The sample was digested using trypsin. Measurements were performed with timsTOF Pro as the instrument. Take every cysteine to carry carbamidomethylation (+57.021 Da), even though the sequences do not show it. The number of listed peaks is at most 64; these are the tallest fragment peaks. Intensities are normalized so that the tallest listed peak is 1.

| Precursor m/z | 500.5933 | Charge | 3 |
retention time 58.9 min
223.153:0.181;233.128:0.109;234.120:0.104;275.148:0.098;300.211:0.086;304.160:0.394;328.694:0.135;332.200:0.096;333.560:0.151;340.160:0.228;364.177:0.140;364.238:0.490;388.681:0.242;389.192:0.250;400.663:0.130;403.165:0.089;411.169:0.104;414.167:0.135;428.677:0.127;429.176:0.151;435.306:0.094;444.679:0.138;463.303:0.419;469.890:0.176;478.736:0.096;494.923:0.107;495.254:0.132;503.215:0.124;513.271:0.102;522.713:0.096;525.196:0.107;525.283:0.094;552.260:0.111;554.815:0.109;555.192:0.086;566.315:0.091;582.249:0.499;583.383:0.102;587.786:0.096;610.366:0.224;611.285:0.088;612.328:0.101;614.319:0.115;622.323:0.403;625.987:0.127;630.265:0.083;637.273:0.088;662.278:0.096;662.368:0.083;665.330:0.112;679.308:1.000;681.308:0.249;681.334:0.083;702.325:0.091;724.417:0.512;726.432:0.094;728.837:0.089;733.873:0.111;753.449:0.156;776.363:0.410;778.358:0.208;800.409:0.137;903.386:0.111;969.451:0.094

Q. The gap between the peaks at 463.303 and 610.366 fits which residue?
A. The step is 147.063; phenylalanine (F) has residue mass 147.068 and matches it.

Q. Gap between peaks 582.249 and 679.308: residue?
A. The two peaks differ by 97.059; this matches proline (P), residue mass 97.053.

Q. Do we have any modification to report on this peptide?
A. No modification to report.

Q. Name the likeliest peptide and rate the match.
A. LHIVFNPPYDER (0.99)

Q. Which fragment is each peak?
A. a(2) = 223.153; y(2) = 304.160; y(5)(2+) = 340.160; b(3) = 364.238; y(6)(2+) = 388.681; a(4) = 435.306; b(4) = 463.303; p-NH3(3+) = 494.923; p-NH3(3+) isotope = 495.254; y(4) = 582.249; b(5) = 610.366; y(5)-NH3 = 662.278; y(5) = 679.308; b(6) = 724.417; y(6) = 776.363

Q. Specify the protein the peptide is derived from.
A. Putative N6-adenine-specific DNA methylase (SAMN05444388_105241, A0A1M7BIS7), residues 301 to 312.